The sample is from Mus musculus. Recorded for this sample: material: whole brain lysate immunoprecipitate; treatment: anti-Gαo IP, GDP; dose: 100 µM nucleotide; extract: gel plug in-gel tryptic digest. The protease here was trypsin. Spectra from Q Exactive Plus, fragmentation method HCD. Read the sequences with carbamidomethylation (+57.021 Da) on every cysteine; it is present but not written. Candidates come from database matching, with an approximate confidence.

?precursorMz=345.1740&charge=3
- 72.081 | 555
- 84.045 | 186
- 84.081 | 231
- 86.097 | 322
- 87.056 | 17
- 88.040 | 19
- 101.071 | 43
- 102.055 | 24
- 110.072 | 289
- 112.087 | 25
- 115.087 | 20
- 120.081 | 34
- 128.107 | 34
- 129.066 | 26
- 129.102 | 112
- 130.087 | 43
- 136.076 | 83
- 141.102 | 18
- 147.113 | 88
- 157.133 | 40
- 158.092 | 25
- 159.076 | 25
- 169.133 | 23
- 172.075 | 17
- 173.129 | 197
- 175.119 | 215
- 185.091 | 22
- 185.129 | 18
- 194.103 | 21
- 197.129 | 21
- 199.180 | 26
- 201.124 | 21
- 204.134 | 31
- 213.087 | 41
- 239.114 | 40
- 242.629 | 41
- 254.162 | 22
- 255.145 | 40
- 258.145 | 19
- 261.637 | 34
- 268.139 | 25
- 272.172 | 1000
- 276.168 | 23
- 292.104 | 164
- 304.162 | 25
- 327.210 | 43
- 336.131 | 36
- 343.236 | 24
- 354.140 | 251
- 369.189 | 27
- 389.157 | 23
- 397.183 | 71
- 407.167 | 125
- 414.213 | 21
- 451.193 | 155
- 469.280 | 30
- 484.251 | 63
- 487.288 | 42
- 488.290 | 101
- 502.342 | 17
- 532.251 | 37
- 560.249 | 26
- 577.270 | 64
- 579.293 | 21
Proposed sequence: HTDPVPDPR 99%
PTMs: none; Chemical formula: C44H68N14O15; Calculated mass: 1032.4989 Da; Matched intensity: 54%; Bonds covered: 7 of 8; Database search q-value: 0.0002; Stretches of unproven order: H1-T2
Peak identities:
- 72.081 | 555 imm. V
- 84.045 | 186 n/a
- 84.081 | 231 n/a
- 86.097 | 322 n/a
- 87.056 | 17 n/a
- 88.040 | 19 imm. D
- 101.071 | 43 n/a
- 102.055 | 24 n/a
- 110.072 | 289 imm. H
- 112.087 | 25 imm. R-NH3
- 115.087 | 20 n/a
- 120.081 | 34 n/a
- 128.107 | 34 n/a
- 129.066 | 26 n/a
- 129.102 | 112 n/a
- 130.087 | 43 n/a
- 136.076 | 83 n/a
- 141.102 | 18 n/a
- 147.113 | 88 n/a
- 157.133 | 40 n/a
- 158.092 | 25 y1-NH3
- 159.076 | 25 n/a
- 169.133 | 23 int PV-CO
- 172.075 | 17 n/a
- 173.129 | 197 n/a
- 175.119 | 215 y1
- 185.091 | 22 int DP-CO
- 185.129 | 18 n/a
- 194.103 | 21 y3++
- 197.129 | 21 int PV
- 199.180 | 26 n/a
- 201.124 | 21 n/a
- 204.134 | 31 n/a
- 213.087 | 41 int DP
- 239.114 | 40 b2
- 242.629 | 41 y4++
- 254.162 | 22 y2-H2O
- 255.145 | 40 y2-NH3
- 258.145 | 19 n/a
- 261.637 | 34 n/a
- 268.139 | 25 n/a
- 272.172 | 1000 y2
- 276.168 | 23 n/a
- 292.104 | 164 n/a
- 304.162 | 25 n/a
- 327.210 | 43 n/a
- 336.131 | 36 b3-H2O
- 343.236 | 24 n/a
- 354.140 | 251 b3
- 369.189 | 27 y3-H2O
- 389.157 | 23 n/a
- 397.183 | 71 n/a
- 407.167 | 125 n/a
- 414.213 | 21 n/a
- 451.193 | 155 b4
- 469.280 | 30 n/a
- 484.251 | 63 y4
- 487.288 | 42 n/a
- 488.290 | 101 n/a
- 502.342 | 17 n/a
- 532.251 | 37 b5-H2O
- 560.249 | 26 n/a
- 577.270 | 64 n/a
- 579.293 | 21 n/a